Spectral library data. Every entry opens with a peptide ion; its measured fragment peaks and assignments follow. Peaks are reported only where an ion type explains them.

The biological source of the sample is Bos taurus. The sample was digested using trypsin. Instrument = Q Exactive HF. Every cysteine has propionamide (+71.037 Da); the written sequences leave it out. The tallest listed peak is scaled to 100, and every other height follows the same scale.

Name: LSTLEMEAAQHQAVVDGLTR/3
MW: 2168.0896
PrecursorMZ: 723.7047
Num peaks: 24
171.112 24 internal-AV
173.129 40 a2
175.119 50 y1
187.144 33 internal-TL-CO
215.139 45 internal-TL
243.134 28 internal-LE
284.160 67 b3-H2O
302.171 23 b3
397.250 24 b4-H2O
446.272 65 y4
548.290 20 y10 2+
660.373 42 y6
683.358 24 y13 2+
747.877 36 y14 2+
759.450 29 y7
813.409 100 y15 2+
830.471 36 y8
869.418 31 y16-NH3 2+
877.932 97 y16 2+
934.472 29 y17 2+
934.969 43 y17 2+ isotope
984.982 48 y18 2+
1028.503 41 y19 2+
1095.578 31 y10
Match confidence: very high, 99%

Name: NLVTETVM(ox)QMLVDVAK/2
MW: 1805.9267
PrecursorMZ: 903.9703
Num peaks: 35
129.102 18 y1-H2O
130.086 10 y1-NH3
147.113 22 y1
200.139 93 a2
201.124 21 y2-NH3
218.150 27 y2
228.134 100 b2
231.097 6 internal-TE
299.208 6 a3
309.192 9 b3-H2O
310.176 9 b3-NH3
317.218 11 y3
327.202 84 b3
410.241 8 b4-H2O
411.224 6 b4-NH3
428.249 10 b4
432.246 44 y4
531.316 20 y5
539.281 8 b5-H2O
640.327 7 b6-H2O
644.396 16 y6
658.339 9 b6
775.436 13 y7
886.465 9 y8-NH3
986.533 16 y9-CH4SO
1050.528 33 y9
1085.597 11 y10-CH4SO
1149.594 15 y10
1186.650 18 y11-CH4SO
1250.641 22 y11
1375.703 17 b12
1416.740 32 y13-CH4SO
1480.738 44 y13
1515.807 8 y14-CH4SO
1579.795 9 y14
Match confidence: very high, 99%